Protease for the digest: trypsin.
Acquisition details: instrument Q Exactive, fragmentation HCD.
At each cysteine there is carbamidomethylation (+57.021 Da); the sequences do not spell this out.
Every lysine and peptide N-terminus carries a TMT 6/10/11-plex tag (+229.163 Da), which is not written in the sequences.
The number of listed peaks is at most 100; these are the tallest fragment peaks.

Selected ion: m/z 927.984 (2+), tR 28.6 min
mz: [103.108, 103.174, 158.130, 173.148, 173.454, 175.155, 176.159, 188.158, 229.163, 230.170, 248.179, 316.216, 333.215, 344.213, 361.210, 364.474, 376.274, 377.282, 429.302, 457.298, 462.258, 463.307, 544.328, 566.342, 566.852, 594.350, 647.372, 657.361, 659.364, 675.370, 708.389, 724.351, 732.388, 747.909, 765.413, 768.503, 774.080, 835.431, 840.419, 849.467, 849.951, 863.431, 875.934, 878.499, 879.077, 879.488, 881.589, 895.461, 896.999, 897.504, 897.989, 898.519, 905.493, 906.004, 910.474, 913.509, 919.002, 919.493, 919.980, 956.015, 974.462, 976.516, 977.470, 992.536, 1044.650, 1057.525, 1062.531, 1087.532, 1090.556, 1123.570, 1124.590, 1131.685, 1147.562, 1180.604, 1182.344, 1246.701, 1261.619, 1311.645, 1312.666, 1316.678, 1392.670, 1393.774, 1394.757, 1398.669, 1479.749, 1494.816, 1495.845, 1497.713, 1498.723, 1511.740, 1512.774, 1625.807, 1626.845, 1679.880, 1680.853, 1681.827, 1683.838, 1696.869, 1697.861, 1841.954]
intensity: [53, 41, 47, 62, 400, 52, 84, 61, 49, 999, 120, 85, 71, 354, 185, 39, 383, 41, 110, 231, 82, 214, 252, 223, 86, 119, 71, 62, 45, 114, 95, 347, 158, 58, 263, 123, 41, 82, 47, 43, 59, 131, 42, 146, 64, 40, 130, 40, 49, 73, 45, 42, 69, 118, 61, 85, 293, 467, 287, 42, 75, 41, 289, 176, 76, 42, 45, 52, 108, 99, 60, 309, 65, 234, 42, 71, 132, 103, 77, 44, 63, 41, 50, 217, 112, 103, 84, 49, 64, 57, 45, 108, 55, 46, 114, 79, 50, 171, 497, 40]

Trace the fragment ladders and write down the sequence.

Converting the precursor at m/z 927.984 (2+) to neutral mass gives 1853.953 Da.

y ladder, starting at 19.018 for water plus a proton, read from the C-terminus:
y1 376.274: +357.256 = K(+229.16)
y2 463.307: +87.033 = S
y3 594.350: +131.043 = M
y4 708.389: +114.039 = N
y5 765.413: +57.024 = G
y6 878.499: +113.086 = L/I
y7 992.536: +114.037 = N
y8 1123.570: +131.034 = M
y9 1180.604: +57.034 = G
y10 1311.645: +131.041 = M
y11 1398.669: +87.024 = S
y12 1511.740: +113.071 = L/I
MH+ - last y ion: 343.22 = N with the terminal +229.16

With a proton (1.007) as the starting point, the b ladder from the N-terminus reads:
b1 344.213: +343.206 = N with the terminal +229.16
b2 457.298: +113.085 = L/I
b3 544.328: +87.030 = S
b4 675.370: +131.042 = M
b5 732.388: +57.018 = G
b6 863.431: +131.043 = M
b7 977.470: +114.039 = N
b8 1090.556: +113.086 = L/I
b9 1147.562: +57.006 = G
b10 1261.619: +114.057 = N
b11 1392.670: +131.051 = M
From the final b ion to the full peptide (MH+, water subtracted): 444.28 = maybe K(+229.16) + S; order not shown

The matched peptide reads NLSMGMNLGNMSK and has a calculated mass of 1853.957 Da. Note that the steps do not separate L from I.

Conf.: 0.99
Peak annotations:
y(1) 376.274
y(2) 463.307
y(3) 594.350
y(4) 708.389
y(5) 765.413
y(6) 878.499
y(7) 992.536
y(8) 1123.570
y(9) 1180.604
y(10) 1311.645
y(11) 1398.669
y(12) 1511.740
b(1) 344.213
b(2) 457.298
b(3) 544.328
b(4) 675.370
b(5) 732.388
b(6) 863.431
b(7) 977.470
b(8) 1090.556
b(9) 1147.562
b(10) 1261.619
b(11) 1392.670
b(4)-H2O 657.361
a(1) 316.216
a(2) 429.302
a(4) 647.372
a(6) 835.431
tag ion 230.170